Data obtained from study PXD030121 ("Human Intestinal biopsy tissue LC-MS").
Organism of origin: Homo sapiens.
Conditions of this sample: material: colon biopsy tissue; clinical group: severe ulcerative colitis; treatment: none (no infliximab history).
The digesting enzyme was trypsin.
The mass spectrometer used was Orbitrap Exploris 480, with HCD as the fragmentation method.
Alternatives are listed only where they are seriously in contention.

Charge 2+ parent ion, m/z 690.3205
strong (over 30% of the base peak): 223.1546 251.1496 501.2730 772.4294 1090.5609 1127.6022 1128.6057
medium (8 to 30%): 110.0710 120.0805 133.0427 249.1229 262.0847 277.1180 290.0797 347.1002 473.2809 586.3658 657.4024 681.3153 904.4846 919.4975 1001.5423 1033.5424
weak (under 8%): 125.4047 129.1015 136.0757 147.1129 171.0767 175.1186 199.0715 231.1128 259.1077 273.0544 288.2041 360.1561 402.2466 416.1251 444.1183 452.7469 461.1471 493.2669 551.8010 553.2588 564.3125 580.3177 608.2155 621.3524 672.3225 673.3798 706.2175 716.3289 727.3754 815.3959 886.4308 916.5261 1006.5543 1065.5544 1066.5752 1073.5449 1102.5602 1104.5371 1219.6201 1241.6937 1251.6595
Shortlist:
1. C(cam)EGNFDAIANIR - very high, 99%
PTMs: carbamidomethylation on C1
Calculated mass: 1378.6299 Da
Bonds covered: 11 of 11
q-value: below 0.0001
Species: Homo sapiens
Residues the ladder does not order: none
Peaks accounted for: {"imm(F)": 120.0805, "a1": 133.0427, "y1": 175.1186, "a2": 262.0847, "y2": 288.2041, "b2": 290.0797, "b3": 347.1002, "y3": 402.2466, "b4-17": 444.1183, "b4": 461.1471, "y4": 473.2809, "y5": 586.3658, "b5": 608.2155, "y6": 657.4024, "parent-18^2": 681.3153, "b6-17": 706.2175, "y7": 772.4294, "y8": 919.4975, "y9": 1033.5424, "y10-17": 1073.5449, "y10": 1090.5609, "y11": 1219.6201}